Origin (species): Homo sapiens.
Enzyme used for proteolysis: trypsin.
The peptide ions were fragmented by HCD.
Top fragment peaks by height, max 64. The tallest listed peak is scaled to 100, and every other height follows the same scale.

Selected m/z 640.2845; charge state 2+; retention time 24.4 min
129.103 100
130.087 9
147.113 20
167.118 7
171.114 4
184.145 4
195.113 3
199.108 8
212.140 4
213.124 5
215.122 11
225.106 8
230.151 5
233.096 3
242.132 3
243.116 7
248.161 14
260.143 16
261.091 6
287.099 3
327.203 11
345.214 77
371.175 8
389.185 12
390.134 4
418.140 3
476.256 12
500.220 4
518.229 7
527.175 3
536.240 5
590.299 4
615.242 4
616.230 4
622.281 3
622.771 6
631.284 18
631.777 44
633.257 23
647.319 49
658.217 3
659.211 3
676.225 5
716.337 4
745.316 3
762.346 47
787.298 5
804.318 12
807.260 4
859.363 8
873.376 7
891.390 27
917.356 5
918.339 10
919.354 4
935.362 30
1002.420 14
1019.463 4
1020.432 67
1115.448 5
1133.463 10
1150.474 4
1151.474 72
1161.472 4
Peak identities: 129.103 -> y1-H2O, 130.087 -> y1-NH3, 147.113 -> y1, 171.114 -> int. PT-CO, 199.108 -> int. PT, 230.151 -> y2-H2O, 233.096 -> int. ME-CO, 242.132 -> b2-H2O, 243.116 -> b2-NH3, 248.161 -> y2, 260.143 -> b2, 261.091 -> int. ME, 287.099 -> int. N[+0.9840]GN, 327.203 -> y3-H2O, 345.214 -> y3, 371.175 -> b3-H2O, 389.185 -> b3, 390.134 -> int. MEE, 418.140 -> int. N[+0.9840]GNM, 476.256 -> y4, 500.220 -> b4-H2O, 518.229 -> b4, 590.299 -> y5, 615.242 -> b5-H2O, 616.230 -> b5-NH3, 631.284 -> precursor-H2O^2, 631.777 -> precursor-NH3^2, 633.257 -> b5, 647.319 -> y6, 745.316 -> y7-NH3, 762.346 -> y7, 787.298 -> b7-NH3, 804.318 -> b7, 873.376 -> y8-H2O, 891.390 -> y8, 917.356 -> b8-H2O, 918.339 -> b8-NH3, 935.362 -> b8, 1002.420 -> y9-H2O, 1020.432 -> y9, 1115.448 -> b10-H2O, 1133.463 -> b10, 1151.474 -> y10
Peptide matches:
* KMEEN[+0.9840]GNMPTK (0.99)
PTMs: deamidation on N5
Precursor mass error: -3.1 ppm
Intensity explained: 89%
Cleavages seen: 10 of 10
Observed mass: 1278.554 Da
Residues whose order the peaks leave open: none